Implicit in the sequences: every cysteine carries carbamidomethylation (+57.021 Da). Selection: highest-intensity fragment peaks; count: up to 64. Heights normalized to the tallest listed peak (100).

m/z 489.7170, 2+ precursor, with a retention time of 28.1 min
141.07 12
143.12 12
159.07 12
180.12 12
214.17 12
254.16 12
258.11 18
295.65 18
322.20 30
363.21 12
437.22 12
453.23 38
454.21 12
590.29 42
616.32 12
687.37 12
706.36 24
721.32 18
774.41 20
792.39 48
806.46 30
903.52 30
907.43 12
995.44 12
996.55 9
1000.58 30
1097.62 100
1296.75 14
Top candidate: ADAMHMFR
Match confidence: 0.90
Mods: none; Elemental formula: C41H63N13O11S2; Mass error: -1.7 ppm; Share of listed intensity explained: 21%; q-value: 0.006; Species: Mus musculus; Measured neutral mass: 977.419 Da
Annotated peaks:
m/z 453.23: y3
m/z 590.29: y4
m/z 295.65: y4++
m/z 721.32: y5
m/z 258.11: b3

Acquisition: Organism of origin: Mus musculus. Sample details: material: kidney. Protein digestion was performed with trypsin. Acquisition instrument: TripleTOF 5600.